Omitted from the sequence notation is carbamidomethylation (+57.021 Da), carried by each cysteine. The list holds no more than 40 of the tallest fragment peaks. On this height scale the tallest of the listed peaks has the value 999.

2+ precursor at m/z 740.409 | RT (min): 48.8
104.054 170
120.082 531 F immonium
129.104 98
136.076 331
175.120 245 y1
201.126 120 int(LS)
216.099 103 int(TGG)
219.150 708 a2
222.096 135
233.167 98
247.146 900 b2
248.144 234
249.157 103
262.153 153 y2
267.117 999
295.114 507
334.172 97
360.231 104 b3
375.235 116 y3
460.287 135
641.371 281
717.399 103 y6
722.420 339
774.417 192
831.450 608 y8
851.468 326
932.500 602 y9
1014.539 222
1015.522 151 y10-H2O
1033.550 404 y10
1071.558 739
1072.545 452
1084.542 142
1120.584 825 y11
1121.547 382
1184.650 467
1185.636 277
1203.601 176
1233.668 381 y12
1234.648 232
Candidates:
1) VFLSTTGGGWVISR: 99%
Mods: none | Chemical formula: C68H106N18O19 | Bond coverage: 9 of 13 | Source protein: Flavin-containing monooxygenase 1 (FMO1, Q01740) | Location: 210-223 | Observed mass: 1478.803 Da
Apparently also in the isolation window: MYLGYEYVTAIR (2+), giving 295.114 = b2, 460.287 = y4, 722.420 = y6, 851.468 = y7, 1071.558 = y9

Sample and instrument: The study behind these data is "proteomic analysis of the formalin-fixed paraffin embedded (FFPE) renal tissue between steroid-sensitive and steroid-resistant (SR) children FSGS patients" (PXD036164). The sample was sourced from Homo sapiens. The proteins underwent trypsin digestion. Mass spectrometer: Q Exactive HF. Fragmentation method: HCD.